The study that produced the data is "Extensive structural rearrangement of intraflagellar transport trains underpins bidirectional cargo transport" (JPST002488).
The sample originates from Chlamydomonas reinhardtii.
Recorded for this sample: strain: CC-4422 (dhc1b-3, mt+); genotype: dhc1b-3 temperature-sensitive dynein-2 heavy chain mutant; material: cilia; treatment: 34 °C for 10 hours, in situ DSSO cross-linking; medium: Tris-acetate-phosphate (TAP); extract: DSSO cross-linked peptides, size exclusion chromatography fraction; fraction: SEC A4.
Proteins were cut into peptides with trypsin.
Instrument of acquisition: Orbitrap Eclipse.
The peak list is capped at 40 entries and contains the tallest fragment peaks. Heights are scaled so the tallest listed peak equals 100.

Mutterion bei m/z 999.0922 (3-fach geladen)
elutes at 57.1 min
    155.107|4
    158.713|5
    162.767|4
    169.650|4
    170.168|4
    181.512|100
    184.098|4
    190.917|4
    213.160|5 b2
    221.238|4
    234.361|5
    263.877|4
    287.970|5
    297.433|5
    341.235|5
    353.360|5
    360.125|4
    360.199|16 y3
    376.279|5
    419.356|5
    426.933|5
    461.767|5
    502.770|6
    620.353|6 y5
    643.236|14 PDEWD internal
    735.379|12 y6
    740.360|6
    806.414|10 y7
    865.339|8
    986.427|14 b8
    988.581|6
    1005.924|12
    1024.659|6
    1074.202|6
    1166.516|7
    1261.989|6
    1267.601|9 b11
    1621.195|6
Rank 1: VLMPDEWDPALM(ox)GDDEDDEADFINAR
Reliability: 90%
Molecular formula: C127H187N31O49S2
Calculated monoisotopic mass: 2994.2535 Da
Intensity explained: 26%
Bonds covered: 7 of 25
Protein: Nucleoside diphosphate kinase 6 (CHLRE_16g654300v5, Q69B19)
Taxon: Chlamydomonas reinhardtii